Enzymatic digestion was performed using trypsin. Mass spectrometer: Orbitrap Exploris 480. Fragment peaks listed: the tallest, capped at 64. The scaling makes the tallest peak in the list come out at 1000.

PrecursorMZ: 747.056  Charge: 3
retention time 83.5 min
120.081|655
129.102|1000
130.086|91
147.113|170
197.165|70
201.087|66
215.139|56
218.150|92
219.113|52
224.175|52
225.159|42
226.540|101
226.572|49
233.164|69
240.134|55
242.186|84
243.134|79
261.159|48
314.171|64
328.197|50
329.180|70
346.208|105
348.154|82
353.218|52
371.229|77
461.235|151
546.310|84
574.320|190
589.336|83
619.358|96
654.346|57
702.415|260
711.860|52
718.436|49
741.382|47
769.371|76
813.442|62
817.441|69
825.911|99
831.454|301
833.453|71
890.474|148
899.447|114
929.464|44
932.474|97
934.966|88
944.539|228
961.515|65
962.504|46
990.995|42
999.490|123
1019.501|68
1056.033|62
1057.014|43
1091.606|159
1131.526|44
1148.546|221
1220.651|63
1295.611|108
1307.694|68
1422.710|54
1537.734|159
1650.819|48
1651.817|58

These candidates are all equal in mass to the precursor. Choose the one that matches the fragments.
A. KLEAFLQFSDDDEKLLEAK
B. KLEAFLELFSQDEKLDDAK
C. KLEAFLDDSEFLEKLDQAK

C; KLEAFLDDSEFLEKLDQAK. Matched ions (b and y): 14 for A, 20 for B and 31 for C.

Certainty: confident
Explained peaks:
147.113  y(1)
218.150  y(2)
346.208  y(3)
461.235  y(4)
574.320  y(5)
831.454  y(7)
944.539  y(8)
1091.606  y(9)
546.310  y(9)++
1220.651  y(10)
1307.694  y(11)
654.346  y(11)++
1422.710  y(12)
711.860  y(12)++
1650.819  y(14)
825.911  y(14)++
899.447  y(15)++
934.966  y(16)++
999.490  y(17)++
1056.033  y(18)++
242.186  b(2)
371.229  b(3)
589.336  b(5)
702.415  b(6)
817.441  b(7)
932.474  b(8)
1019.501  b(9)
1148.546  b(10)
1295.611  b(11)
1537.734  b(13)
769.371  b(13)++
129.102  y(1)-H2O
130.086  y(1)-NH3
328.197  y(3)-H2O
329.180  y(3)-NH3
813.442  y(7)-H2O
224.175  b(2)-H2O
225.159  b(2)-NH3
353.218  b(3)-H2O
1131.526  b(10)-NH3
741.382  parent-NH3+++
201.087  EA internal
215.139  LE-CO internal
219.113  AF internal
233.164  FL-CO internal
243.134  LE internal
261.159  FL internal
314.171  LEA internal
348.154  EAF internal
120.081  F immonium
1651.817  y(14) M+1